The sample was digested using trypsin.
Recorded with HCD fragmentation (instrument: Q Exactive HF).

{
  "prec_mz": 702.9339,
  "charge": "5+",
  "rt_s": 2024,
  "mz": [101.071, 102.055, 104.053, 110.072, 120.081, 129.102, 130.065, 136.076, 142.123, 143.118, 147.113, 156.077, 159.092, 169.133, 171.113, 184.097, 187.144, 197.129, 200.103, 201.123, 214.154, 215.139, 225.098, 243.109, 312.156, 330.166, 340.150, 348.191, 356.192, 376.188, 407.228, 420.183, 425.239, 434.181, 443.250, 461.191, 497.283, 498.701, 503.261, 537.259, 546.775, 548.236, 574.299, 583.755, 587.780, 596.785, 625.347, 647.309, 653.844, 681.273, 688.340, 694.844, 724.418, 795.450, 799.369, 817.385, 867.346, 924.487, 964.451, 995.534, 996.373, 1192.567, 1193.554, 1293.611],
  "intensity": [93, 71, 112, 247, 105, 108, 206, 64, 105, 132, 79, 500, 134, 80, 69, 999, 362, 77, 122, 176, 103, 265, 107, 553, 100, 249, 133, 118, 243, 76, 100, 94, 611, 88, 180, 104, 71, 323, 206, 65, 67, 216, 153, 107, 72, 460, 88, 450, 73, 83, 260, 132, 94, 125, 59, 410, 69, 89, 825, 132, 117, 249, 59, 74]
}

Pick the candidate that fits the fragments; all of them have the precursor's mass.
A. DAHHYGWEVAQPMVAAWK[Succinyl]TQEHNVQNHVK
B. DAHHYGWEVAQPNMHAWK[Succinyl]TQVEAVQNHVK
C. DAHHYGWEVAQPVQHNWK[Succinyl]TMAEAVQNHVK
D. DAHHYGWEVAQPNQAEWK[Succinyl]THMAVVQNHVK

Option C.

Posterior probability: 0.99
Annotated peaks:
- y1, 147.113
- y4, 497.283
- y5, 625.347
- y6, 724.418
- y7, 795.450
- y8, 924.487
- y9, 995.534
- y10(3+), 376.188
- b4, 461.191
- b6, 681.273
- b7, 867.346
- b7(2+), 434.181
- b8(2+), 498.701
- b9(2+), 548.236
- b10(2+), 583.755
- y1-H2O, 129.102
- imm(Q), 101.071
- imm(E), 102.055
- imm(M), 104.053
- imm(H), 110.072
- imm(Y), 136.076
- imm(W), 159.092